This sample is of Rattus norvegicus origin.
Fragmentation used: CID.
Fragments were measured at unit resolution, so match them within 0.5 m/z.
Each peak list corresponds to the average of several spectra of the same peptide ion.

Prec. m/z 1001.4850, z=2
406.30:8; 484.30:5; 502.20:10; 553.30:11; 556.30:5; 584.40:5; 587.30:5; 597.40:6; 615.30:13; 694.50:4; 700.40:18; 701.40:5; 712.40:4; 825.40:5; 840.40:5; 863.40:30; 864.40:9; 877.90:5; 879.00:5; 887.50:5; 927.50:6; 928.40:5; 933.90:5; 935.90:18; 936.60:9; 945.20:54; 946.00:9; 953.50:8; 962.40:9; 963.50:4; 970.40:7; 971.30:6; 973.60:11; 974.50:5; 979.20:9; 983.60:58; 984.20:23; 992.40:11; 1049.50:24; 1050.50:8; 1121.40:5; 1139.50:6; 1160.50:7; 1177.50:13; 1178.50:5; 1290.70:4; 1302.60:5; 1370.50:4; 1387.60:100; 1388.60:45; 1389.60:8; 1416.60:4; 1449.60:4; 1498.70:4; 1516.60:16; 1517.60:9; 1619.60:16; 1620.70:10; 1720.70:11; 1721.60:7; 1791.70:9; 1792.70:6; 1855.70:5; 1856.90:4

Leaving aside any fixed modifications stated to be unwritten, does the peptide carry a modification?
No, nothing to report.

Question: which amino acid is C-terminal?
Lysine, symbol K.

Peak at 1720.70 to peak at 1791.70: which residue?
The distance between the peaks is 71.00, which fits the residue mass of alanine (A), 71.04.

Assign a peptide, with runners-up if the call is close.
IPATCEPIQSVYFFSGDK
Certainty: confident, 99%

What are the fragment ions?
- y4+, 406.30
- y5+, 553.30
- a6+, 587.30
- b6-H2O+, 597.40
- b6+, 615.30
- y6+, 700.40
- y6+ 13C, 701.40
- b7+, 712.40
- b8+, 825.40
- y7+, 863.40
- y7+ 13C, 864.40
- y16-H2O++, 887.50
- y17-H2O++, 935.90
- y17++, 945.20
- b9+, 953.50
- y8+, 962.40
- y8+ 13C, 963.50
- precursor-H2O++, 992.40
- y9+, 1049.50
- y9+ 13C, 1050.50
- b11-H2O+, 1121.40
- b11+, 1139.50
- y10-NH3+, 1160.50
- y10+, 1177.50
- y10+ 13C, 1178.50
- y11+, 1290.70
- b12+, 1302.60
- y12-NH3+, 1370.50
- y12+, 1387.60
- y12+ 13C, 1388.60
- b13+, 1449.60
- y13-H2O+, 1498.70
- y13+, 1516.60
- y13+ 13C, 1517.60
- y14+, 1619.60
- y14+ 13C, 1620.70
- y15+, 1720.70
- y15+ 13C, 1721.60
- y16+, 1791.70
- y16+ 13C, 1792.70
- b17+, 1855.70